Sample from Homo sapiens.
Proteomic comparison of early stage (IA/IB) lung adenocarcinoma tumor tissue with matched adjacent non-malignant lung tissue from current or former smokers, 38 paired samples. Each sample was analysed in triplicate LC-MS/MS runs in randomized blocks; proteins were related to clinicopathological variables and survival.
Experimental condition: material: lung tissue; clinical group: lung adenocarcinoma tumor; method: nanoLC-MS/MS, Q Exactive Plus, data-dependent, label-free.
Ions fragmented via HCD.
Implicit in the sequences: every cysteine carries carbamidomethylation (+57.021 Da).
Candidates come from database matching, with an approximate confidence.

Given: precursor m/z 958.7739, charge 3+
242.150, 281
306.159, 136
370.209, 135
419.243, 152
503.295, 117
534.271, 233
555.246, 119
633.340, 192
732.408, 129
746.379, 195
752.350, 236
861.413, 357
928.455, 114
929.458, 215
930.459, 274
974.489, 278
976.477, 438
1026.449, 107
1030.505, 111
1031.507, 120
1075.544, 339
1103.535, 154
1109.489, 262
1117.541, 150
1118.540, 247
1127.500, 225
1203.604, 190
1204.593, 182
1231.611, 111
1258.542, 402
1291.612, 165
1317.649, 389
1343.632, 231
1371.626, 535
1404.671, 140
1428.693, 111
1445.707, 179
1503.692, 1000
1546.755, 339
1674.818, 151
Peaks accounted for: 503.30: y4+, 555.25: b9-H2O++, 746.38: y6+, 752.35: y13++, 861.41: y7+, 974.49: y8+, 1026.45: b8+, 1103.54: y9+, 1109.49: b9-H2O+, 1127.50: b9+, 1258.54: b10+, 1291.61: y11+, 1343.63: a11+, 1371.63: b11+, 1503.69: y13+
Candidates:
1) ELYRN[Deamidated]DYATMLPDSTEIDQDTINR (high, 90%)
Modifications: deamidation on N5
Calculated mass: 2873.3025 Da
Matched intensity: 46%
Cleavages seen: 10 of 23
Precursor neutral mass: 2873.300 Da
Order taken from the database: E1-A8, P12-D13, S14-T15, Q19-D20, T21-R24